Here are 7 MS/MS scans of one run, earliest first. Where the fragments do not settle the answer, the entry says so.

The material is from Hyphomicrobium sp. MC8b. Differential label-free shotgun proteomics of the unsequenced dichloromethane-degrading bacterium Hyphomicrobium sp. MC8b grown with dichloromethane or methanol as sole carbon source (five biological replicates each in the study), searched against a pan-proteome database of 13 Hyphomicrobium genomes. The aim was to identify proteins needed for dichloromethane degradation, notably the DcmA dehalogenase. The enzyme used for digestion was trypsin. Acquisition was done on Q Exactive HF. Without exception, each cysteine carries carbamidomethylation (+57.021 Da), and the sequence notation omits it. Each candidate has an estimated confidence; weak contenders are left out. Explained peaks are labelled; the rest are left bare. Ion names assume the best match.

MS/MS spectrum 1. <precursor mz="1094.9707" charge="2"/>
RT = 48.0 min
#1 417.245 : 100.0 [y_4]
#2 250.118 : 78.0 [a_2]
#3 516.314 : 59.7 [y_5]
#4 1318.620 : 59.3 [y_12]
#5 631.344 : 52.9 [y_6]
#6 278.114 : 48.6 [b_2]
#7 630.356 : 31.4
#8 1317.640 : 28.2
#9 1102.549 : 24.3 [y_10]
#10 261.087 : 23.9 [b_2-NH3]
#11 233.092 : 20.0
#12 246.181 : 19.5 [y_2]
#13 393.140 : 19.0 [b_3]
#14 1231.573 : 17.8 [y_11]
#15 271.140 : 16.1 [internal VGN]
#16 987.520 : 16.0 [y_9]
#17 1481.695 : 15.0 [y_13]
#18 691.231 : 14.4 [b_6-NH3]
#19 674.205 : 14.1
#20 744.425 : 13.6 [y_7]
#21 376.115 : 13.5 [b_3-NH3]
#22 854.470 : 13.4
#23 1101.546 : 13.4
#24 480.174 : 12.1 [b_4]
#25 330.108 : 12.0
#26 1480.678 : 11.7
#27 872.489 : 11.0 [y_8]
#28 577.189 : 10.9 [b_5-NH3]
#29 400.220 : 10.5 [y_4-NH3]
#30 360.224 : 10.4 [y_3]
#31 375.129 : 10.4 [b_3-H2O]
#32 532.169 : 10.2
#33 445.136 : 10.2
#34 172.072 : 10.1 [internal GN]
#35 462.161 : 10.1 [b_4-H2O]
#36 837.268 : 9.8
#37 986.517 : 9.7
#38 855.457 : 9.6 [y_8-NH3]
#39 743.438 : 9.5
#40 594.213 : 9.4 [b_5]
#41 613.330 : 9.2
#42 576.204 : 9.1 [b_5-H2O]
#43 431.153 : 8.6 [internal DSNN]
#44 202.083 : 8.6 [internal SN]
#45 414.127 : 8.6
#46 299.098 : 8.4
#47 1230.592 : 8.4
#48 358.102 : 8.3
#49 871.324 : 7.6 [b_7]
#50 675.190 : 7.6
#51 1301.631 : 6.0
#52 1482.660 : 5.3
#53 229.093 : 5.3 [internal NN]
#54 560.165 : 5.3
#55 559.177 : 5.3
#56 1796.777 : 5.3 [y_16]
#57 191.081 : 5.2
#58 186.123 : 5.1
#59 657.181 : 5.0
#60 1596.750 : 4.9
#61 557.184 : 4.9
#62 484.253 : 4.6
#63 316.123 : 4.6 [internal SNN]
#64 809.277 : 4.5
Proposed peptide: NYDSNNYSEDDQIN(+0.98)VGNVK
Conf.: 90%
Precursor mass error: +3.5 ppm
Neutral mass: 2187.927 Da

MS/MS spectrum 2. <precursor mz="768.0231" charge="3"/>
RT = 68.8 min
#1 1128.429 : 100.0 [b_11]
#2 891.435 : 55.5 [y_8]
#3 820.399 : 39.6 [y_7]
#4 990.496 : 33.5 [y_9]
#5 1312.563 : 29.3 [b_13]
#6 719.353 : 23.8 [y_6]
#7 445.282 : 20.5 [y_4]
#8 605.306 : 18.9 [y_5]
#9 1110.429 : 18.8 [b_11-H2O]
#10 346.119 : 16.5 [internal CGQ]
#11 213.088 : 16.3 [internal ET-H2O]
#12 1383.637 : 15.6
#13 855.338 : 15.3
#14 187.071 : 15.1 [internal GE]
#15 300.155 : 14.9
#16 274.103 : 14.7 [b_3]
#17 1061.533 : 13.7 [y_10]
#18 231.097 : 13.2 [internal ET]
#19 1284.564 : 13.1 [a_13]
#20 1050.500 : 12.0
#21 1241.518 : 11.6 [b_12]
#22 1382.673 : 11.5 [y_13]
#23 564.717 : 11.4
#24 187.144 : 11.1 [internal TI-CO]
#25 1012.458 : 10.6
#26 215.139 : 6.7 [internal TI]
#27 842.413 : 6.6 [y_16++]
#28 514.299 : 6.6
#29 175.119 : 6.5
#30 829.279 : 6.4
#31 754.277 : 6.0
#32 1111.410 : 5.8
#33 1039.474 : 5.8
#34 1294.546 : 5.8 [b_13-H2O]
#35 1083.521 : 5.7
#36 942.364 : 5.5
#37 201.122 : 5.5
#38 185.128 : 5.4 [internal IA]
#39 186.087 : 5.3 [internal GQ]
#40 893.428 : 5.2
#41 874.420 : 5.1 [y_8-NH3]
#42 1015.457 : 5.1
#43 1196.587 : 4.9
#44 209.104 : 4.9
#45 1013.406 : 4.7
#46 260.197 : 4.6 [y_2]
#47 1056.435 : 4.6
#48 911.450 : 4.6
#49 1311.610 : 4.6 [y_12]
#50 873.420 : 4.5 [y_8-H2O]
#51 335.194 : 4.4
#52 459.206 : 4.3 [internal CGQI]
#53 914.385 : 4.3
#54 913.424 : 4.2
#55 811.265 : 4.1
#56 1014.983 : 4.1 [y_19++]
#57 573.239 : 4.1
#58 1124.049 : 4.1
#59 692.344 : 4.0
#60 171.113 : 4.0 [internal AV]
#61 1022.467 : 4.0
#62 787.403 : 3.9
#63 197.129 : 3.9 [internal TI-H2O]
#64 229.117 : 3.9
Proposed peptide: SGETEDSTIADLAVATNCGQIK plus a sodium ion in place of a proton (+21.982 Da), site not determined
Conf.: 90%
Neutral mass: 2301.047 Da

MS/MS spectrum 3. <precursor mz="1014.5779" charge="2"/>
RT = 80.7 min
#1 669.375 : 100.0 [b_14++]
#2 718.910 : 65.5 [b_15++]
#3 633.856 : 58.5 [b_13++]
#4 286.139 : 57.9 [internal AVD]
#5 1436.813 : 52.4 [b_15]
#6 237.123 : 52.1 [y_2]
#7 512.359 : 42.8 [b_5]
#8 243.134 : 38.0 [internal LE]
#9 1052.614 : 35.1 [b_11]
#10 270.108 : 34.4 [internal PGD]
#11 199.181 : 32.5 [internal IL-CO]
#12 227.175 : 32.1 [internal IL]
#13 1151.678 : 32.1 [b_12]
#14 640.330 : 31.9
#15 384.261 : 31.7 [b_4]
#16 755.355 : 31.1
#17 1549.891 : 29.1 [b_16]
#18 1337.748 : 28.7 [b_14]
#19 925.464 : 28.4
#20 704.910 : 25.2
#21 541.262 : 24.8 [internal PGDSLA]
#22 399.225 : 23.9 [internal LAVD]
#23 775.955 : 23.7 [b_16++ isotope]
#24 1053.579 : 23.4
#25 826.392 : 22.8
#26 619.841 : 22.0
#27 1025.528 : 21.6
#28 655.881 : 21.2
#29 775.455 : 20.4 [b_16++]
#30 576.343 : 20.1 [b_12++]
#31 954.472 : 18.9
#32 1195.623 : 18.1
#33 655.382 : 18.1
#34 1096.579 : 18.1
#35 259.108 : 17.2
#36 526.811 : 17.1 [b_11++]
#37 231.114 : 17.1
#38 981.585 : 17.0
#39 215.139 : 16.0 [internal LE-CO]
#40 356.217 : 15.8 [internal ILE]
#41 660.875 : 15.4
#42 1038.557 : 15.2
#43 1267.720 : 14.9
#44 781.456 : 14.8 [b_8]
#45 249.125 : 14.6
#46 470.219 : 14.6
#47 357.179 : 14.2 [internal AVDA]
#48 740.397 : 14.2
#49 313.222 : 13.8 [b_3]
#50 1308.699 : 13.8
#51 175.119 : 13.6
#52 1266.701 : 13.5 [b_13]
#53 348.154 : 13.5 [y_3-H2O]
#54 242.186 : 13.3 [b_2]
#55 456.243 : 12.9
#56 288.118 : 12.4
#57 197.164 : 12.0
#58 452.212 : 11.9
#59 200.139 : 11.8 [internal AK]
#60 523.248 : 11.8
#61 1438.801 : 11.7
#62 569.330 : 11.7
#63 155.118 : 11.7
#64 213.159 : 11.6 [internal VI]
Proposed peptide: K(+14.02)VAAKPGDSLAVDAVILEFA
Conf.: 85%
Could also be: something else - 15%
Precursor mass error: +5.4 ppm
Neutral mass: 2027.141 Da

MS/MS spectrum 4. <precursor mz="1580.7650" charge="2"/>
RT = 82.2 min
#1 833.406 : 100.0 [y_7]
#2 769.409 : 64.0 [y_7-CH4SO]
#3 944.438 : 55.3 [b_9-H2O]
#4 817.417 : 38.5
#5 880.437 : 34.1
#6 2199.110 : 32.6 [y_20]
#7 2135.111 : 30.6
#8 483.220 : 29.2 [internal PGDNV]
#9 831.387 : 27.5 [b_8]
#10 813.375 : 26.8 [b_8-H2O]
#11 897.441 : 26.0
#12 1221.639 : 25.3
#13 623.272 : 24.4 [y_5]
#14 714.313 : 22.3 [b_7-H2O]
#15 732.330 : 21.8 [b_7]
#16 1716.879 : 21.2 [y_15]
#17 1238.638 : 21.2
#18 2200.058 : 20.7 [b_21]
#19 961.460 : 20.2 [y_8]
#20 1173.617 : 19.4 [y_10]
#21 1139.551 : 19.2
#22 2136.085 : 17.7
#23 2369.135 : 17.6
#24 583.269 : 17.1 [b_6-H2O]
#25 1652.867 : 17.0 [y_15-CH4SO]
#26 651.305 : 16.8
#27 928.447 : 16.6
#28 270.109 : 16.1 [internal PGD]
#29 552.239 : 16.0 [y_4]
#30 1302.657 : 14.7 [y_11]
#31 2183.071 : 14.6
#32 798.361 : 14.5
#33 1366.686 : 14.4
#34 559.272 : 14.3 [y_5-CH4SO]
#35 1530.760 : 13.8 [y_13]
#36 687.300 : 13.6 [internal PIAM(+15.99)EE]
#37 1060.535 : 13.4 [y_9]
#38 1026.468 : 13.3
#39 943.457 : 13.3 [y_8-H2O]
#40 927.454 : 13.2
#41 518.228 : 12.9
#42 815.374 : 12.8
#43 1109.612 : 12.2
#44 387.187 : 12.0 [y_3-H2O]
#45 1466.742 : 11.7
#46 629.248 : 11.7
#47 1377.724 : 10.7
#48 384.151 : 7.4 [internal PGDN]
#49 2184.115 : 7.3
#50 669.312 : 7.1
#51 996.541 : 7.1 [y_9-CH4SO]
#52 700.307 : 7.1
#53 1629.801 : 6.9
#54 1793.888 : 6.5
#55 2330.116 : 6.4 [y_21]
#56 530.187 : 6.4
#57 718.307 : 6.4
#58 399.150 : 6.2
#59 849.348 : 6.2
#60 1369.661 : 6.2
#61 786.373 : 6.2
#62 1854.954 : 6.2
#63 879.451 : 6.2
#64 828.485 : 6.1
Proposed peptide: LAEGTEMVMPGDNVSVT(+27.99)VELVQPIAM(+15.99)EEK
Conf.: 35%
Could also be: something else - 65%
Neutral mass: 3159.515 Da

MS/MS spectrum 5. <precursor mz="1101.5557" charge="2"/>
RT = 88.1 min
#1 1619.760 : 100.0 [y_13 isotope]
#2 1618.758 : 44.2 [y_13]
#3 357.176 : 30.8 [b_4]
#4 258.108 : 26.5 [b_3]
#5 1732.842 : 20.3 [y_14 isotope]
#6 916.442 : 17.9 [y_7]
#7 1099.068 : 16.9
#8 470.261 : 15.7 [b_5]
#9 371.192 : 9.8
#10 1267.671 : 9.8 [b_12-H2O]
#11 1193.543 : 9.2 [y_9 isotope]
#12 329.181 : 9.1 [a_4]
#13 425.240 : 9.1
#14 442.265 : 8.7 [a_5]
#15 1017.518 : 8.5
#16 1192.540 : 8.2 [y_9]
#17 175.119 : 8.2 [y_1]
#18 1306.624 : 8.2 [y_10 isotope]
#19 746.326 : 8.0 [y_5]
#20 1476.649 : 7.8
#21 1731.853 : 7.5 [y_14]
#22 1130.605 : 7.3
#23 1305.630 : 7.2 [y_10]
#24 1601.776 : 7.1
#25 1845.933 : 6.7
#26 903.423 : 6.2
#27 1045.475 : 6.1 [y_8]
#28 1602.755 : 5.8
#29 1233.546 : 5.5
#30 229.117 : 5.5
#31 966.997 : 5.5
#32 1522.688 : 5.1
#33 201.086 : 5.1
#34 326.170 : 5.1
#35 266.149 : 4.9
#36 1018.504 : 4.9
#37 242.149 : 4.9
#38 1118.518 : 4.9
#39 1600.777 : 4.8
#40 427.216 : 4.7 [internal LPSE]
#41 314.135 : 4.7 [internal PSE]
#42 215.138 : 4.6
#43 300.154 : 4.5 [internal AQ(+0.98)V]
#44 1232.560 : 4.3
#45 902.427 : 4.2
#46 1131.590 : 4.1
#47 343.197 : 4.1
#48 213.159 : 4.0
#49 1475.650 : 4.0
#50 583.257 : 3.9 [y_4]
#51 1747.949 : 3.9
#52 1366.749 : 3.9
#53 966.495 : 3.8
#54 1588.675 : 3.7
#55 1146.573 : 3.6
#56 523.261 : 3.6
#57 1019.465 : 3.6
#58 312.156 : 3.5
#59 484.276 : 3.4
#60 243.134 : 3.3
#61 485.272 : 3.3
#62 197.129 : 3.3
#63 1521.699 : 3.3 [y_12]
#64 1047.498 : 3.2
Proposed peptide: GAQ(+0.98)VILPSELFEGIYFCTR as its M+1 isotope
Conf.: 90%
Neutral mass: 2201.097 Da (M+1 peak)

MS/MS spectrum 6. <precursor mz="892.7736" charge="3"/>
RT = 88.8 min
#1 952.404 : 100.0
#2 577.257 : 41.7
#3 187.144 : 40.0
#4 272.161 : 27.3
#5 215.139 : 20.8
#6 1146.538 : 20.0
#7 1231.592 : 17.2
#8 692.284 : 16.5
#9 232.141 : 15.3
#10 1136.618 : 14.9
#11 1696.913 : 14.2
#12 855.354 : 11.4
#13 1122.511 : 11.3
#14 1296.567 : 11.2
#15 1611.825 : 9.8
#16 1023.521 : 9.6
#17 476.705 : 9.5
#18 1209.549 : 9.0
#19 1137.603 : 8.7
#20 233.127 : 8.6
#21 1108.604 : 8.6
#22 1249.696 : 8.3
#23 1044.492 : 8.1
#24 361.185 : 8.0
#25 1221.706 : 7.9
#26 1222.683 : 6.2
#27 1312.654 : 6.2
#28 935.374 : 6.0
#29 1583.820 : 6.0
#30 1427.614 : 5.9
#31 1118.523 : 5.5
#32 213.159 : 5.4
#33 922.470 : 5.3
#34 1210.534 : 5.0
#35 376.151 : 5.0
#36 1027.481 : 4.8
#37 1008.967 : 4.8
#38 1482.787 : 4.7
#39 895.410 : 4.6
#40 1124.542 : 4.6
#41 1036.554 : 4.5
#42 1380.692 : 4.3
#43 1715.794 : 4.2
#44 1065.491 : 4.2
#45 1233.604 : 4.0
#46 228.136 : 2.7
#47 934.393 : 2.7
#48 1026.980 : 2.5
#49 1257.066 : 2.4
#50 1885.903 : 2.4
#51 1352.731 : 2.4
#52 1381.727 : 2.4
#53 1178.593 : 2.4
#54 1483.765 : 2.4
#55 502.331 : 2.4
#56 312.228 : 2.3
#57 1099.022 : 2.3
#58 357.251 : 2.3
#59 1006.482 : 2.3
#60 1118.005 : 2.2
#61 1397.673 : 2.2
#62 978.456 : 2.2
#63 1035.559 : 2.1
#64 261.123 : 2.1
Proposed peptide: no confident match
Neutral mass: 2675.299 Da

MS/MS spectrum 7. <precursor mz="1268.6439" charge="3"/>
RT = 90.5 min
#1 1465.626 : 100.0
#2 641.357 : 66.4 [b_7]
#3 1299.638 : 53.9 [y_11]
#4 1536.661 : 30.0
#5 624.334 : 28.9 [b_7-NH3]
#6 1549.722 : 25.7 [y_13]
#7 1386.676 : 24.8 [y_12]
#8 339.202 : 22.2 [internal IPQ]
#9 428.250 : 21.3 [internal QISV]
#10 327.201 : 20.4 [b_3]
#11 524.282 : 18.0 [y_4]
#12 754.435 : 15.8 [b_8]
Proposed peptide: NVLASGVIPQISVIM(+15.99)GPCAGGDVYSPAMTDFIFMVK as its M+3 isotope
Conf.: 45%
Could also be: NVLASGVIP(+15.99)QISVIMGPCAGGDVYSPAMTDFIFMVK as its M+3 isotope - 5%; NVLASGVIPQISVIMGP(+15.99)CAGGDVYSPAMTDFIFMVK as its M+3 isotope - 5%; something else - 45%
Neutral mass: 3802.910 Da (M+3 peak)